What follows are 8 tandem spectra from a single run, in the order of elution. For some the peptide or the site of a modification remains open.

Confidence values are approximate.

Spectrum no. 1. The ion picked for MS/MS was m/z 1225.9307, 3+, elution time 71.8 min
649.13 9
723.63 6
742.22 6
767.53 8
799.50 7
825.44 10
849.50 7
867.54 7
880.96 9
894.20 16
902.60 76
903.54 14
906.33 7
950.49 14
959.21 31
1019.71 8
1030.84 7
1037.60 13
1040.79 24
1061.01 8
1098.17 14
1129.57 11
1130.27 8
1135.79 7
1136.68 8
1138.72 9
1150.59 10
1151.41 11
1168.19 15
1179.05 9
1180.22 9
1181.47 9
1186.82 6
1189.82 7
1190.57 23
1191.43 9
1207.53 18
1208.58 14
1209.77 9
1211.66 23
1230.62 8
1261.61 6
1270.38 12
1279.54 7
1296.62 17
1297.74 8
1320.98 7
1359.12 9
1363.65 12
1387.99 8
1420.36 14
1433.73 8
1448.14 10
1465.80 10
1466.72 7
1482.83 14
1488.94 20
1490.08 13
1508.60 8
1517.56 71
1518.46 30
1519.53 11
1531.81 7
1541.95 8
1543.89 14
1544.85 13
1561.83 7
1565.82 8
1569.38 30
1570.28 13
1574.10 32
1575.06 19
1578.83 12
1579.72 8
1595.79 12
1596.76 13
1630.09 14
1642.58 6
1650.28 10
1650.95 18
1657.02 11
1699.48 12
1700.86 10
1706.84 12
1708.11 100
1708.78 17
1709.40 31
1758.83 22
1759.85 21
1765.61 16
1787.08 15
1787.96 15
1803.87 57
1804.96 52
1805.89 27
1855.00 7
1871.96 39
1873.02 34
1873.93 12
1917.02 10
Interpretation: TGIQELGHNWC(cam)WLYLPGAEELGINREVYDNK isolated at M+1
Match probability: 0.85
Not ruled out: TGIQELGHN(deam)WC(cam)WLYLPGAEELGINREVYDNK, 0.10
The 1 Da shift has two readings: isotope or deamidation.
Calculated mass: 3673.7624 Da | Matched intensity: 52% | Backbone bonds with an ion: 19 of 30
Annotation for the first candidate:
| m/z | ion |
|---|---|
| 767.53 | y6 |
| 825.44 | y14 2+ |
| 902.60 | y16 2+ |
| 950.49 | b9 |
| 959.21 | y17 2+ |
| 1037.60 | y8 |
| 1040.79 | y18 2+ |
| 1136.68 | b10 |
| 1150.59 | y9 |
| 1190.57 | y10-NH3 or y20 2+ |
| 1207.53 | y10 |
| 1208.58 | y10 13C |
| 1270.38 | y21 2+ |
| 1279.54 | b11-NH3 |
| 1296.62 | b11 |
| 1297.74 | b11 13C |
| 1363.65 | y22 2+ |
| 1420.36 | y23 2+ |
| 1488.94 | y24 2+ |
| 1517.56 | y25 2+ |
| 1561.83 | y13-NH3 |
| 1574.10 | y26 2+ |
| 1578.83 | y13 |
| 1579.72 | y13 13C |
| 1595.79 | b13 |
| 1596.76 | b13 13C |
| 1650.28 | b28 2+ |
| 1706.84 | y15 |
| 1708.11 | b29 2+ |
| 1758.83 | b14 or y29 2+ |
| 1803.87 | y16 |
| 1804.96 | y16 13C |
| 1871.96 | b15 |
| 1873.02 | b15 13C |
| 1917.02 | y17 |

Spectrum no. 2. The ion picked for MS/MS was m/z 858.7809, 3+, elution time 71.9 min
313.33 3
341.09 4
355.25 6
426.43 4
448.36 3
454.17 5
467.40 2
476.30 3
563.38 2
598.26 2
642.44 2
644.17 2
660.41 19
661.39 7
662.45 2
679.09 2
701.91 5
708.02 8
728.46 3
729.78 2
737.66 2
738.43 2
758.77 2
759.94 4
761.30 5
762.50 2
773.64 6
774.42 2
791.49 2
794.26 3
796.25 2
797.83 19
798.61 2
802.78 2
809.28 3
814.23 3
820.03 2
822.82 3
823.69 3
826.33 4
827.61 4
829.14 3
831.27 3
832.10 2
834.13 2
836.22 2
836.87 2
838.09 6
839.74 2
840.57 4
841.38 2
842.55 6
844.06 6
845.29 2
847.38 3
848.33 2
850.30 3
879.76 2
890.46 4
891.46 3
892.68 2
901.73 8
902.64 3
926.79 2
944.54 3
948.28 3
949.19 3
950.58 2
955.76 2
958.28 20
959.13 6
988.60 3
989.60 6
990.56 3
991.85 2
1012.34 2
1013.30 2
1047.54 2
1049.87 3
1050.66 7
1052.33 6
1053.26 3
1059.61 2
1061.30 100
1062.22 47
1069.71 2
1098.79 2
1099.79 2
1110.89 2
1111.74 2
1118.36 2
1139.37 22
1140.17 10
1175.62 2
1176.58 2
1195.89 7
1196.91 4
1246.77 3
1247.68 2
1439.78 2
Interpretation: ALIGVPEHISFTDLASQLPPSFGR plus a sodium ion in place of a proton (+21.982 Da), site not determined
Match probability: 0.90
Annotation:
| m/z | ion |
|---|---|
| 355.25 | b4 |
| 448.36 | y4-H2O |
| 660.41 | y6 |
| 661.39 | y6 13C |
| 797.83 | y22 3+ |
| 901.73 | b17 2+ or y8 |
| 958.28 | b18 2+ |
| 988.60 | y9 |
| 1059.61 | y10 |
| 1061.30 | y19 2+ |
| 1098.79 | b21 2+ |
| 1139.37 | y21 2+ |
| 1195.89 | y22 2+ |

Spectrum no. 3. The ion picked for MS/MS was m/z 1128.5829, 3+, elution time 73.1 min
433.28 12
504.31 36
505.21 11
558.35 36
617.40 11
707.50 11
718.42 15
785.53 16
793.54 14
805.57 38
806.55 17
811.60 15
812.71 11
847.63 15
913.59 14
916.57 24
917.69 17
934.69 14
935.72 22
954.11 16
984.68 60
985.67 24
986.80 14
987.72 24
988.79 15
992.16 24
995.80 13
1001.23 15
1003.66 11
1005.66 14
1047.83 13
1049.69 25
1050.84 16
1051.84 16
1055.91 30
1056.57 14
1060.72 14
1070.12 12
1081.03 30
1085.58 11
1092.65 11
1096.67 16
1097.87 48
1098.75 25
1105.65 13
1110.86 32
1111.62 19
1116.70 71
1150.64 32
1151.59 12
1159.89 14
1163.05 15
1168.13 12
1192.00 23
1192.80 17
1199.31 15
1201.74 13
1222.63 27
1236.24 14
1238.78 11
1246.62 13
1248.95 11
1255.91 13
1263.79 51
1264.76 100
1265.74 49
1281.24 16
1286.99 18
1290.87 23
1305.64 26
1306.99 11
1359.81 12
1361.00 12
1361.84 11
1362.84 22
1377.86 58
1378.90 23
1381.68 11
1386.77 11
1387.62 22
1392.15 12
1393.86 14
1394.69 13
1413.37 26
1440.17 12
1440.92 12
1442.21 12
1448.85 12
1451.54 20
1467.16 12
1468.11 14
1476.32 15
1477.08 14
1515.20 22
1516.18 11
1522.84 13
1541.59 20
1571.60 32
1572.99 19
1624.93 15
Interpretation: QILQQYNLLSAKPMMFVLN(deam)TDESTIASGNR
Match probability: 0.70
Not ruled out: QILQQYNLLSAKPMMFVLNTDESTIASGNR isolated at M+1, 0.15; another sequence or form, 0.15
The 1 Da shift has two readings: isotope or deamidation.
Annotation for the first candidate:
| m/z | ion |
|---|---|
| 433.28 | y4 |
| 504.31 | y5 |
| 505.21 | y5 13C |
| 617.40 | y6 |
| 718.42 | y7 |
| 805.57 | y8 |
| 806.55 | y8 13C |
| 916.57 | y9-H2O |
| 917.69 | y9-H2O 13C |
| 934.69 | y9 |
| 954.11 | b16 2+ |
| 1003.66 | b17 2+ |
| 1049.69 | y10 |
| 1050.84 | y10 13C |
| 1056.57 | y19 2+ |
| 1096.67 | b9-H2O |
| 1150.64 | y11 |
| 1151.59 | y11 13C |
| 1201.74 | b10 |
| 1248.95 | y23 2+ |
| 1387.62 | y25 2+ |
| 1440.92 | b25 2+ |
| 1451.54 | y26 2+ |
| 1476.32 | b26 2+ |
| 1571.60 | y28 2+ |
| 1624.93 | y15 |

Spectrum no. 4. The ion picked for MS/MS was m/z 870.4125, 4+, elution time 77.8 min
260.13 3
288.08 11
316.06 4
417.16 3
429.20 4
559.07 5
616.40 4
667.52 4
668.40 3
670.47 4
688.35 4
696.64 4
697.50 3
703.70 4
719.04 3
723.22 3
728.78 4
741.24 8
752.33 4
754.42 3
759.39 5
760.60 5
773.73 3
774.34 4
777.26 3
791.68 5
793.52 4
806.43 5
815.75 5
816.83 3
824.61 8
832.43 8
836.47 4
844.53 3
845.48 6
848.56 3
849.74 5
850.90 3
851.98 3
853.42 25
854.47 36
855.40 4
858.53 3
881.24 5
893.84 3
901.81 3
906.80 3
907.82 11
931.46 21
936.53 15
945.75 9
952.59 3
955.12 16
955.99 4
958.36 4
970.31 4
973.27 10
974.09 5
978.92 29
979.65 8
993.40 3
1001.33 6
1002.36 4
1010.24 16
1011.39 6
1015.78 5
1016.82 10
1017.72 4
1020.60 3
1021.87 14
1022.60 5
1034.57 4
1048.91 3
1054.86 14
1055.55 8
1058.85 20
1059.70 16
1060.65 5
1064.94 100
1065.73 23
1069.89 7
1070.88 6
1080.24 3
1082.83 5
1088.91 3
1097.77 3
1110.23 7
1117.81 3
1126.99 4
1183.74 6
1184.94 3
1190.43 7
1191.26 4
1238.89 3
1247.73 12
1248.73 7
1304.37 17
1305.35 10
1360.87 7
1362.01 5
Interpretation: TWEEAAAILDC(cam)TVEELQQC(cam)N(deam)GHAALTYQKK
Match probability: 0.25
Not ruled out: TWEEAAAILDC(cam)TVEELQQC(cam)NGHAALTYQ(deam)KK, 0.25; another sequence or form, 0.50
The fragments leave the site open.
Annotation for the first candidate:
| m/z | ion |
|---|---|
| 260.13 | a2 |
| 288.08 | b2 |
| 417.16 | b3 |
| 667.52 | y5 |
| 688.35 | b6 |
| 741.24 | b7-H2O |
| 759.39 | b7 |
| 832.43 | y21 3+ |
| 854.47 | b8-H2O |
| 855.40 | b8-H2O 13C |
| 931.46 | y24 3+ |
| 936.53 | y16-H2O 2+ |
| 945.75 | y16 2+ |
| 955.12 | y25 3+ |
| 978.92 | y26 3+ |
| 1010.24 | y17 2+ |
| 1021.87 | y27 3+ |
| 1064.94 | y28 3+ |
| 1110.23 | y19 2+ |
| 1247.73 | y21 2+ |
| 1304.37 | y22 2+ |

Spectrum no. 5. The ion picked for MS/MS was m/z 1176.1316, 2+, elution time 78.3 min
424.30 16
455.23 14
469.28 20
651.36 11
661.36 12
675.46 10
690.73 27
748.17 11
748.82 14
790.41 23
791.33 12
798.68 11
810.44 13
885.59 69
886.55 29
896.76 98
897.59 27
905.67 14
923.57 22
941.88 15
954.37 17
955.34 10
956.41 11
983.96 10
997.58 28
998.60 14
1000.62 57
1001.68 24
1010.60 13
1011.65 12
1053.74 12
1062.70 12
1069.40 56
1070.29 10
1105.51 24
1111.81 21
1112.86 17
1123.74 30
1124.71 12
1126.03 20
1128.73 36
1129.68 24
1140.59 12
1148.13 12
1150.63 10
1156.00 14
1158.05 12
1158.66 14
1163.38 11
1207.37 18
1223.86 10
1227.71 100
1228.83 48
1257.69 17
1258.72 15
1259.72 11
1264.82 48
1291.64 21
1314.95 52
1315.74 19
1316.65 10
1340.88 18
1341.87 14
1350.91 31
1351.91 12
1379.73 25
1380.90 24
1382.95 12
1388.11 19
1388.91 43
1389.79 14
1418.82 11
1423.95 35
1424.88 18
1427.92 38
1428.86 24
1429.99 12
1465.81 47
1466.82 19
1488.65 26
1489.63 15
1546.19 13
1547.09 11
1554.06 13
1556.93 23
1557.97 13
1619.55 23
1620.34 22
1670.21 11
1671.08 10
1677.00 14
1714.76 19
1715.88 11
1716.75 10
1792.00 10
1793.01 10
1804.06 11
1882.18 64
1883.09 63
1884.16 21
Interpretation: AGVQLPDLESIVQDPIQLEASK isolated at M+1
Match probability: 0.98
Calculated mass: 2349.2428 Da | Matched intensity: 40% | Backbone bonds with an ion: 10 of 21
Annotation:
| m/z | ion |
|---|---|
| 469.28 | b5 |
| 675.46 | y6 |
| 885.59 | y8 |
| 886.55 | y8 13C |
| 905.67 | b9-H2O |
| 923.57 | b9 |
| 1000.62 | y9 |
| 1001.68 | y9 13C |
| 1010.60 | b10 |
| 1123.74 | b11 |
| 1124.71 | b11 13C |
| 1128.73 | y10 |
| 1129.68 | y10 13C |
| 1227.71 | y11 |
| 1228.83 | y11 13C |
| 1340.88 | y12 |
| 1341.87 | y12 13C |
| 1350.91 | b13 |
| 1351.91 | b13 13C |
| 1427.92 | y13 |
| 1428.86 | y13 13C |
| 1465.81 | b14 |
| 1466.82 | b14 13C |
| 1556.93 | y14 |
| 1557.97 | y14 13C |
| 1804.06 | b17 |
| 1882.18 | y17 |
| 1883.09 | y17 13C |

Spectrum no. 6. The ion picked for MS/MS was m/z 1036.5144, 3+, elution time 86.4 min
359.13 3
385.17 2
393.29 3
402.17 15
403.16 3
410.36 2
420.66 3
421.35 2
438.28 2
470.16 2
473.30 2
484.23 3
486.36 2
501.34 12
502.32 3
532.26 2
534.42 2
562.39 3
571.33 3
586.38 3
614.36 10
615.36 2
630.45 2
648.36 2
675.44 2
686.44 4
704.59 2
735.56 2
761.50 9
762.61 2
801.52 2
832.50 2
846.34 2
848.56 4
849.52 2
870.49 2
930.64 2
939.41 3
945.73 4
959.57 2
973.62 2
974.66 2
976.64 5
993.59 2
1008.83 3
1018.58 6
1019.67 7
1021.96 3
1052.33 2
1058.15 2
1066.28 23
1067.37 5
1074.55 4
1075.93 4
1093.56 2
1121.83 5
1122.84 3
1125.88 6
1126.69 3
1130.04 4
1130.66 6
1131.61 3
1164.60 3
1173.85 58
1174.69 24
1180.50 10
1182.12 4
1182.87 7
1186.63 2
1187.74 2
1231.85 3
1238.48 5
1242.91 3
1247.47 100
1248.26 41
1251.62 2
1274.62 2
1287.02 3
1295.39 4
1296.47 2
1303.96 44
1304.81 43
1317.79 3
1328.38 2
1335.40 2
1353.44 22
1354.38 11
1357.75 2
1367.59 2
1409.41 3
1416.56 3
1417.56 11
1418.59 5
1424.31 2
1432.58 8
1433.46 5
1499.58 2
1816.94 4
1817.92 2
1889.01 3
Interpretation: C(cam)LQVIFSQANDMVAIVMEQKDDLVDPK isolated at M+1
Match probability: 0.50
Not ruled out: C(cam)LQVIFSQAN(deam)DMVAIVMEQKDDLVDPK, 0.40; C(cam)LQVIFSQ(deam)ANDMVAIVMEQKDDLVDPK, 0.05
The 1 Da shift has two readings: isotope or deamidation.
Annotation for the first candidate:
| m/z | ion |
|---|---|
| 359.13 | y3 |
| 402.17 | b3 |
| 403.16 | b3 13C |
| 473.30 | a4 |
| 484.23 | b4-NH3 |
| 501.34 | b4 |
| 502.32 | b4 13C |
| 571.33 | y5 |
| 586.38 | a5 |
| 614.36 | b5 |
| 615.36 | b5 13C |
| 686.44 | y6 |
| 761.50 | b6 |
| 762.61 | b6 13C |
| 801.52 | y7 |
| 848.56 | b7 |
| 849.52 | b7 13C |
| 959.57 | b8-NH3 |
| 976.64 | b8 |
| 1066.28 | y19 2+ |
| 1130.04 | y20 2+ |
| 1164.60 | y21-H2O 2+ |
| 1173.85 | y21 2+ |
| 1186.63 | y10 |
| 1247.47 | y22 2+ |
| 1303.96 | y23 2+ |
| 1317.79 | y11 |
| 1353.44 | y24 2+ |
| 1417.56 | y25 2+ |
| 1432.58 | b25 2+ |

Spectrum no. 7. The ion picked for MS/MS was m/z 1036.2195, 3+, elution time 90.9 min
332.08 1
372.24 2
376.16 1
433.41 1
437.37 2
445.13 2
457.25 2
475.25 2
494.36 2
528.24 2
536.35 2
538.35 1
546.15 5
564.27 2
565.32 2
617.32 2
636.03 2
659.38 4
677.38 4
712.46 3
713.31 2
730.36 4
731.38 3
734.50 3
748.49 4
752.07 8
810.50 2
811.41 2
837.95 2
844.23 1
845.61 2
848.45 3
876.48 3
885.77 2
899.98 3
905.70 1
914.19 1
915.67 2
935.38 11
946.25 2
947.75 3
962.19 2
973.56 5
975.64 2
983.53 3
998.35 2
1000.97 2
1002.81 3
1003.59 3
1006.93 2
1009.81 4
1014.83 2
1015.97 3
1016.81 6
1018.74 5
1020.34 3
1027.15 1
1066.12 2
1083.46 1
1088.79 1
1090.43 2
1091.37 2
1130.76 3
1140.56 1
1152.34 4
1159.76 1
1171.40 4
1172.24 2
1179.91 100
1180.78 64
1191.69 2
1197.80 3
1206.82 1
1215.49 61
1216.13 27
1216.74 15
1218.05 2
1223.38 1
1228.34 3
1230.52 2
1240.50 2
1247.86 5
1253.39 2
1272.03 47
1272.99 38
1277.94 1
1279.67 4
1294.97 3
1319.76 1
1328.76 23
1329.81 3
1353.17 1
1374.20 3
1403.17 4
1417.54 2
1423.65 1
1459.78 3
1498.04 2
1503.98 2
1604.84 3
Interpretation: TSDFLLAPMVHYLDREELLQLSLFVR isolated at M+1
Match probability: 0.85
Not ruled out: another sequence or form, 0.15
Calculated mass: 3104.6369 Da | Matched intensity: 40% | Backbone bonds with an ion: 8 of 25
Annotation:
| m/z | ion |
|---|---|
| 564.27 | b5 |
| 659.38 | b6-H2O |
| 677.38 | b6 |
| 730.36 | b7-H2O |
| 734.50 | y6 |
| 748.49 | b7 |
| 752.07 | y12 2+ |
| 947.75 | y15 2+ |
| 975.64 | y8 |
| 1015.97 | y16 2+ |
| 1179.91 | y19 2+ |
| 1215.49 | y20 2+ |
| 1272.03 | y21 2+ |

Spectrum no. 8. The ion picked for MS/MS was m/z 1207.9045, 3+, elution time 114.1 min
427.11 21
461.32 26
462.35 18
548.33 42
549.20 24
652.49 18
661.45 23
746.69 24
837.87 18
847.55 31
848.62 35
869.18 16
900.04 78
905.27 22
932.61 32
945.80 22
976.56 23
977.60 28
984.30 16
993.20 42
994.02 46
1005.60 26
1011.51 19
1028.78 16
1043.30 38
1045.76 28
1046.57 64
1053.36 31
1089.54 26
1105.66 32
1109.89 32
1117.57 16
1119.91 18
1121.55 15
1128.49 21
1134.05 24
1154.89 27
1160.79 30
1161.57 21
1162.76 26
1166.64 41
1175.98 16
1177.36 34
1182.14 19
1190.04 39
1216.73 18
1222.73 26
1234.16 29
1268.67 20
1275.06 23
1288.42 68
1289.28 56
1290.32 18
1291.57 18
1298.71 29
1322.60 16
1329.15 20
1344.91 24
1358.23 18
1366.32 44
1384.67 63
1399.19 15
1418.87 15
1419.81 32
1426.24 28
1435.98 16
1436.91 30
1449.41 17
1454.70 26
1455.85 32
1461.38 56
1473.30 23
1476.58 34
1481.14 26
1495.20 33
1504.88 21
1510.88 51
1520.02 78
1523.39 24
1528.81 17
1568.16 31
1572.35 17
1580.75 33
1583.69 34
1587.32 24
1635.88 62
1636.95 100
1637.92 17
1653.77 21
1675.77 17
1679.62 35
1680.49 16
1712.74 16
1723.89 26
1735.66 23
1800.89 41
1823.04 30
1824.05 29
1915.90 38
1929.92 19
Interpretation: GVNDTLANFIDQFSLWSEQADYEEWLSSINK isolated at M+2
Match probability: 0.45
Not ruled out: GVN(deam)DTLANFIDQFSLWSEQADYEEWLSSINK isolated at M+1, 0.25; GVNDTLAN(deam)FIDQFSLWSEQADYEEWLSSINK isolated at M+1, 0.20; GVNDTLANFIDQ(deam)FSLWSEQADYEEWLSSINK isolated at M+1, 0.05
The 1 Da shift has two readings: isotope or deamidation.
Annotation for the first candidate:
| m/z | ion |
|---|---|
| 461.32 | y4 |
| 548.33 | y5 |
| 661.45 | y6 |
| 847.55 | y7 |
| 900.04 | y15 2+ |
| 932.61 | b9 |
| 976.56 | y8 |
| 993.20 | y16 2+ |
| 1105.66 | y9 |
| 1166.64 | y19 2+ |
| 1268.67 | y10 |
| 1288.42 | y21 2+ |
| 1322.60 | b23 2+ |
| 1344.91 | y22 2+ |
| 1454.70 | y12 |
| 1510.88 | y25 2+ |
| 1635.88 | b15 |
| 1675.77 | y28 2+ |

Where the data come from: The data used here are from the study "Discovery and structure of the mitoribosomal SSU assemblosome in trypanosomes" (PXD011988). Sampled organism(s): Trypanosoma brucei brucei TREU927. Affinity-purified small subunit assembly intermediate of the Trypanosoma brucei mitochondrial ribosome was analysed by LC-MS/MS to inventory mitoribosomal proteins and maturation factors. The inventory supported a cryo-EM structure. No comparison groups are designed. Sample details: strain: TREU927; material: affinity-purified mitoribosomal small subunit assembly intermediate. Protein cleavage by trypsin. Instrument = LTQ Orbitrap Elite. Fragment tolerance: 0.5 m/z.